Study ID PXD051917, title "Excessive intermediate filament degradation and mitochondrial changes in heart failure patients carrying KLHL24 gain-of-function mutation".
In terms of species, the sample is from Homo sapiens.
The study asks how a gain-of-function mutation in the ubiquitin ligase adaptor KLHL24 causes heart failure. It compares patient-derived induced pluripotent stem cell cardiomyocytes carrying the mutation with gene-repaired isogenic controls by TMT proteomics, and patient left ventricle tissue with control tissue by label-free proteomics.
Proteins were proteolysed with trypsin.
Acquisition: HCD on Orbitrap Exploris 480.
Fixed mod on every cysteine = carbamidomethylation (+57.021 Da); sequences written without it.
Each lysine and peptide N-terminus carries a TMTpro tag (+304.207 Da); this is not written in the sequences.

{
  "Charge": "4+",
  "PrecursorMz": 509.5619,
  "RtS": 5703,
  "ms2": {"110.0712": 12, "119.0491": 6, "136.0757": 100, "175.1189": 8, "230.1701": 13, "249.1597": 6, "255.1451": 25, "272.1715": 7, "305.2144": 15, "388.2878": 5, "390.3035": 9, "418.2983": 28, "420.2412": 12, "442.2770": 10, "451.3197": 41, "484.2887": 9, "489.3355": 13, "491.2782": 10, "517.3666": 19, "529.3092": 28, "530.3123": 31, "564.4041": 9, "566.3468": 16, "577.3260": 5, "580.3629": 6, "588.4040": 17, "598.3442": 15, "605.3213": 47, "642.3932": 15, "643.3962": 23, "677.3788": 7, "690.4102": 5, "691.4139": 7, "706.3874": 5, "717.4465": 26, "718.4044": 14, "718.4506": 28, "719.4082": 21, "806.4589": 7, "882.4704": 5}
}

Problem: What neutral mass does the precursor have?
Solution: Result 2034.218 Da; calc: (m/z − 1.00728) × 4.

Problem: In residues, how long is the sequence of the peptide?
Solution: 9 residues in total.

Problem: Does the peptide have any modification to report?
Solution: No reportable modification.

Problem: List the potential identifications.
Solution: DKDVELYLK (0.99)

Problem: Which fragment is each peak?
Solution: 451.3197 = y1, 564.4041 = y2, 420.2412 = b1, 484.2887 = b3++, 598.3442 = b5++, 136.0757 = imm Y, 305.2144 = whole tag
Probable second peptide in the scan: DANLYISGLPR, charge 3, m/z 508.29; its peaks: 175.1189 = y1, 272.1715 = y2, 442.2770 = y4, 491.2782 = b2, 529.3092 = y5, 605.3213 = b3, 642.3932 = y6, 718.4044 = b4